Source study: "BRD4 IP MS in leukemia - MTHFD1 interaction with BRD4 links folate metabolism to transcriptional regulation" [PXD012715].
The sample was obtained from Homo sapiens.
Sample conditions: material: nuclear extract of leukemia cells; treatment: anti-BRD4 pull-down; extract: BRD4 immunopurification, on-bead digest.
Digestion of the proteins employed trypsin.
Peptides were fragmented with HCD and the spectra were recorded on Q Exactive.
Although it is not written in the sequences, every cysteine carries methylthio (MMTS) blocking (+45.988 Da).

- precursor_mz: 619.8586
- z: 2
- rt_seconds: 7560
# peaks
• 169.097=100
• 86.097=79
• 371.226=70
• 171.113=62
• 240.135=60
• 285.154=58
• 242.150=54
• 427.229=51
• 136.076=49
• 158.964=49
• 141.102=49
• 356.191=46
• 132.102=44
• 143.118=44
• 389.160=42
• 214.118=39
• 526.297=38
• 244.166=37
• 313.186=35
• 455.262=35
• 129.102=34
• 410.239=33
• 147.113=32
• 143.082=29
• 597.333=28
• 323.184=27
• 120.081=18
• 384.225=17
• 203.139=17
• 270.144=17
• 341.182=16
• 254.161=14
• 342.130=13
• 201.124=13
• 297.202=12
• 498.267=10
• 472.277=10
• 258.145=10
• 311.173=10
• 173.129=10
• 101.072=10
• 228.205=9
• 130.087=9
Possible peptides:
1. AVAAAAAAAVTPAAI (99%)
Modified residues: none
Intensity explained: 50%
From protein: Serine/arginine repetitive matrix protein 1 (SRRM1, Q8IYB3)
Residues: 836-850
Organism: Homo sapiens
Residues whose order the peaks leave open: A1-V2, A9-V10, P12-A13
Peaks accounted for: L/I immonium at 86.097, y1 at 132.102, a2 at 143.118, b2 at 171.113, y2 at 203.139, int AAA at 214.118, int PAA at 240.135, b3 at 242.150, int TPA at 270.144, int AAAA at 285.154, b4 at 313.186, int TPAA at 341.182, y4 at 371.226, b5 at 384.225, b6 at 455.262, y5 at 472.277, b7 at 526.297, b8 at 597.333